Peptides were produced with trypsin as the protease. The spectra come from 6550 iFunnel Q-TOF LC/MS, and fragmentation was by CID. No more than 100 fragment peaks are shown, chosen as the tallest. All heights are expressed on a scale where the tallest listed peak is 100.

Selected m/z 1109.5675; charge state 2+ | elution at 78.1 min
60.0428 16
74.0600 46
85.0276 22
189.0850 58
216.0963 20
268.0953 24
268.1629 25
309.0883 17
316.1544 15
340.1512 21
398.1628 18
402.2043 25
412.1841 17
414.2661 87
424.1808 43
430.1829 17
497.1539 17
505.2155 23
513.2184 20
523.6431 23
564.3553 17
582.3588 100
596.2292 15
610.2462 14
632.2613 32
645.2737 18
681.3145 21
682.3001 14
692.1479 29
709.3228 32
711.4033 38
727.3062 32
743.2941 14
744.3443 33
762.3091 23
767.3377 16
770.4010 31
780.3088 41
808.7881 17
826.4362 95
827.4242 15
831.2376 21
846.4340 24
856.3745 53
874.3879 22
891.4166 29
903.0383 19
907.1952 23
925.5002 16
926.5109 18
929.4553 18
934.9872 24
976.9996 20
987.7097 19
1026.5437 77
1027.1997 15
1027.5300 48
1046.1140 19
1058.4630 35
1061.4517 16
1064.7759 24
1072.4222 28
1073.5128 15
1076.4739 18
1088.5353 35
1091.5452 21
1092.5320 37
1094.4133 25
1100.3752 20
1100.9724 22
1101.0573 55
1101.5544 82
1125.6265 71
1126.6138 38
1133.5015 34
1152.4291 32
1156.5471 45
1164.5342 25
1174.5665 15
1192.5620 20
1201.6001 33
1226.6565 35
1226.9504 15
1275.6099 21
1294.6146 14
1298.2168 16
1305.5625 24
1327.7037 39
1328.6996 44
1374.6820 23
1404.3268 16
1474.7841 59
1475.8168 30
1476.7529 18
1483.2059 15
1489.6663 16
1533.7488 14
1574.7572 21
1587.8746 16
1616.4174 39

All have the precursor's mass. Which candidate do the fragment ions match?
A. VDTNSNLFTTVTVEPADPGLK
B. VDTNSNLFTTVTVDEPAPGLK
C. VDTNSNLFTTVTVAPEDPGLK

B, sequence VDTNSNLFTTVTVDEPAPGLK.

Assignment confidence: 99%
Identified fragments: y(6) 582.3588, y(8) 826.4362, y(4) 414.2661, prec-NH3++ M+1 1101.5544, y(10) 1026.5437, y(11) 1125.6265, y(14) 1474.7841, prec-NH3++ 1101.0573, immonium T 74.0600, y(13) M+1 1328.6996, y(13) 1327.7037, y(7) 711.4033, y(12) 1226.6565, b(7) 744.3443, b(8) 891.4166, internal-PGL 268.1629, b(13)-H2O 1374.6820, b(8)-NH3 874.3879, b(12)-H2O 1275.6099, b(11) 1192.5620, y(9) M+1 926.5109, b(10)-NH3 1076.4739, b(4)-H2O 412.1841, y(15) 1587.8746, y(9) 925.5002, b(3) 316.1544, b(11)-H2O 1174.5665